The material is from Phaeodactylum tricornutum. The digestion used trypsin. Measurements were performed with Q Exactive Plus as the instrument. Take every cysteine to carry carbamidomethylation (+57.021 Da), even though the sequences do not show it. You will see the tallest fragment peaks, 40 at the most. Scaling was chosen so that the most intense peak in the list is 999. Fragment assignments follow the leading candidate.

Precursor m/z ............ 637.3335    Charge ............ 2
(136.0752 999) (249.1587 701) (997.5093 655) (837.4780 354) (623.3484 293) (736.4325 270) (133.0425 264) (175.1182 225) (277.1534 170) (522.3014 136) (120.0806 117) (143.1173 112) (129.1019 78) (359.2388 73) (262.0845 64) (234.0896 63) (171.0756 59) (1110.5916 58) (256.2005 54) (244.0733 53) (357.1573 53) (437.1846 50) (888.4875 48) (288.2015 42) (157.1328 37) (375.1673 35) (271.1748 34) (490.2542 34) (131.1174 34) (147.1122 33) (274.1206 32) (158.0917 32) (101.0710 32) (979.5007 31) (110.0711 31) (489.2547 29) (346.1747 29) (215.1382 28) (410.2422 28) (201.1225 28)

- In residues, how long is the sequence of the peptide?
  10 residues.

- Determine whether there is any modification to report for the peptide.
  No, none.

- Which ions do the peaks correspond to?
  175.1182	y1 +R
288.2015	y2 +I
359.2388	y3 +A
522.3014	y4 +Y
623.3484	y5 +T
736.4325	y6 +L
837.4780	y7 +T
997.5093	y8 +C
1110.5916	y9 +L
277.1534	b2 +YL
437.1846	b3 +C
158.0917	y1-NH3
271.1748	y2-NH3
410.2422	y7-H2O^2
979.5007	y8-H2O
490.2542	y8-H2O^2
249.1587	a2
215.1382	int. TL
234.0896	int. CT-CO
244.0733	int. CT-H2O
262.0845	int. CT
274.1206	int. LC
357.1573	int. LCT-H2O
375.1673	int. LCT
133.0425	C(cam) immonium
136.0752	Y immonium

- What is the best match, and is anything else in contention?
  YLCTLTYAIR
Probability: 99%
Close rivals: n/a

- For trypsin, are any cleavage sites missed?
  No site was missed.

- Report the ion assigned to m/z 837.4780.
  The ion observed at m/z 837.4780 is y7. It represents the last 7 residues (TLTYAIR), charge 1+.

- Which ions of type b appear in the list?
  b2 and b3.

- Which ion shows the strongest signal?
  m/z 136.0752 is assigned as Y immonium, that is, the immonium ion of tyrosine.